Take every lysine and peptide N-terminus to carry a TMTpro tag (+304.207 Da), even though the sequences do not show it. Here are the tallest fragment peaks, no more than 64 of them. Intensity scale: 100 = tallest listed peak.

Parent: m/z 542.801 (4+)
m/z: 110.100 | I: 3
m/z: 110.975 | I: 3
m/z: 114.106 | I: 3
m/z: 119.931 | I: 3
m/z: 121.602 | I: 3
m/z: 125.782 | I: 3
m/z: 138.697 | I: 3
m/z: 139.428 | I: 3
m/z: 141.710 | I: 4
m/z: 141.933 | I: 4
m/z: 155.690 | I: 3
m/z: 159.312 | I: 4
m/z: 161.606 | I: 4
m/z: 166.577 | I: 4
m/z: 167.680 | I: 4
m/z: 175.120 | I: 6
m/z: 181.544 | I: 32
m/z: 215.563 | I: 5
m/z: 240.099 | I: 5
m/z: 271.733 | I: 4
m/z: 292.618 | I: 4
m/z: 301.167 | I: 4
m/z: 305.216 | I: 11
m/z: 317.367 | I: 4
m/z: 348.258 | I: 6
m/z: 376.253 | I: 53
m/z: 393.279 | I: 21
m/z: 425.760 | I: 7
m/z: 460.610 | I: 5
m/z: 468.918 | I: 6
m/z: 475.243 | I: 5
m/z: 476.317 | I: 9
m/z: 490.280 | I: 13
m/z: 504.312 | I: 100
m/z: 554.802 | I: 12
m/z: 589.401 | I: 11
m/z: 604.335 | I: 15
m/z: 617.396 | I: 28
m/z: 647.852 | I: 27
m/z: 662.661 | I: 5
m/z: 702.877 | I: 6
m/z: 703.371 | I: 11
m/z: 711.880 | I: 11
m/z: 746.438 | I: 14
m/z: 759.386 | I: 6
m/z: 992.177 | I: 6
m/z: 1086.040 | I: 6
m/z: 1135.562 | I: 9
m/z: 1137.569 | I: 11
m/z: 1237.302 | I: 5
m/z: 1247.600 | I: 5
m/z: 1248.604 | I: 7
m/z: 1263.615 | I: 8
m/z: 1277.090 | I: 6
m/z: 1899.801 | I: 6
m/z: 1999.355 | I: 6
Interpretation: AQLEQSVEENKER
Probability correct: 99%
Also possible: none close
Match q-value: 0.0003
Protein's organism: Mus musculus
Neutral mass: 2167.175 Da
Order not fixed by the main ion series: N10-E12
Assignments:
m/z: 110.100 | I: 3 (none)
m/z: 110.975 | I: 3 (none)
m/z: 114.106 | I: 3 (none)
m/z: 119.931 | I: 3 (none)
m/z: 121.602 | I: 3 (none)
m/z: 125.782 | I: 3 (none)
m/z: 138.697 | I: 3 (none)
m/z: 139.428 | I: 3 (none)
m/z: 141.710 | I: 4 (none)
m/z: 141.933 | I: 4 (none)
m/z: 155.690 | I: 3 (none)
m/z: 159.312 | I: 4 (none)
m/z: 161.606 | I: 4 (none)
m/z: 166.577 | I: 4 (none)
m/z: 167.680 | I: 4 (none)
m/z: 175.120 | I: 6 (y1)
m/z: 181.544 | I: 32 (none)
m/z: 215.563 | I: 5 (none)
m/z: 240.099 | I: 5 (none)
m/z: 271.733 | I: 4 (none)
m/z: 292.618 | I: 4 (none)
m/z: 301.167 | I: 4 (none)
m/z: 305.216 | I: 11 (cleaved tag)
m/z: 317.367 | I: 4 (none)
m/z: 348.258 | I: 6 (a1)
m/z: 376.253 | I: 53 (b1)
m/z: 393.279 | I: 21 (none)
m/z: 425.760 | I: 7 (y4++)
m/z: 460.610 | I: 5 (none)
m/z: 468.918 | I: 6 (none)
m/z: 475.243 | I: 5 (none)
m/z: 476.317 | I: 9 (a2)
m/z: 490.280 | I: 13 (y5++)
m/z: 504.312 | I: 100 (b2)
m/z: 554.802 | I: 12 (y6++)
m/z: 589.401 | I: 11 (a3)
m/z: 604.335 | I: 15 (y7++)
m/z: 617.396 | I: 28 (b3)
m/z: 647.852 | I: 27 (y8++)
m/z: 662.661 | I: 5 (none)
m/z: 702.877 | I: 6 (y9-H2O++)
m/z: 703.371 | I: 11 (y9-NH3++)
m/z: 711.880 | I: 11 (y9++)
m/z: 746.438 | I: 14 (b4)
m/z: 759.386 | I: 6 (none)
m/z: 992.177 | I: 6 (none)
m/z: 1086.040 | I: 6 (none)
m/z: 1135.562 | I: 9 (none)
m/z: 1137.569 | I: 11 (none)
m/z: 1237.302 | I: 5 (none)
m/z: 1247.600 | I: 5 (none)
m/z: 1248.604 | I: 7 (none)
m/z: 1263.615 | I: 8 (none)
m/z: 1277.090 | I: 6 (none)
m/z: 1899.801 | I: 6 (none)
m/z: 1999.355 | I: 6 (none)

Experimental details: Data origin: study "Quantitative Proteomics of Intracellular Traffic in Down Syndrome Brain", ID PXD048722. The material is from Mus musculus. Sample conditions: strain: Ts65Dn x B6C3F1 offspring; material: cerebral cortex synaptic fraction; extract: Triton-insoluble synaptic fraction. The proteins were cleaved with trypsin. For these measurements the instrument was Orbitrap Fusion.